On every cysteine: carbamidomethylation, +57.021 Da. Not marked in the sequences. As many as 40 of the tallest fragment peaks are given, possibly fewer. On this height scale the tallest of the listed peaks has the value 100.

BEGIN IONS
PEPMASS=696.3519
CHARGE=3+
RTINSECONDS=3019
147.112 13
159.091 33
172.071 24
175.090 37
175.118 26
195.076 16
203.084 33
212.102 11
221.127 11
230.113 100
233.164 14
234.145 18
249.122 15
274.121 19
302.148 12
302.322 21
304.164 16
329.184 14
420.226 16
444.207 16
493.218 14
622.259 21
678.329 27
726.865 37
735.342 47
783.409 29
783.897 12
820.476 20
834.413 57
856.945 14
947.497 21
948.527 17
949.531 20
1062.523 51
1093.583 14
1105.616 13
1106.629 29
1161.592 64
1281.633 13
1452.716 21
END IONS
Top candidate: MAATFIGNSTCIQELFKR (0.90)
Modified residues: only the fixed ones
Calculated monoisotopic mass: 2086.0340 Da
Precursor error: -0.0 ppm
Matched intensity: 25%
From protein: Tubulin beta chain (QR46_4886, A0A132NM57)
Neutral mass: 2086.034 Da
Peak annotations: y1 = 175.118; y6 = 820.476; y8 = 1093.583; y12 = 1452.716; y12(2+) = 726.865; y13(2+) = 783.409; y14(2+) = 856.945; b2 = 203.084; b3 = 274.121; a2 = 175.090

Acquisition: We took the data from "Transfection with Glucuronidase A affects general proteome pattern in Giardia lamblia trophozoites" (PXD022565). Species sampled: Giardia duodenalis assemblage B. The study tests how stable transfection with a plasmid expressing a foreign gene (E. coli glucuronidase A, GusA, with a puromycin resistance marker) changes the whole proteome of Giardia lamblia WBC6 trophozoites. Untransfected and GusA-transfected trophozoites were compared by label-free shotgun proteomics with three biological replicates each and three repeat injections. Digestion protease: trypsin. Fragmentation: HCD; instrument: Q Exactive HF.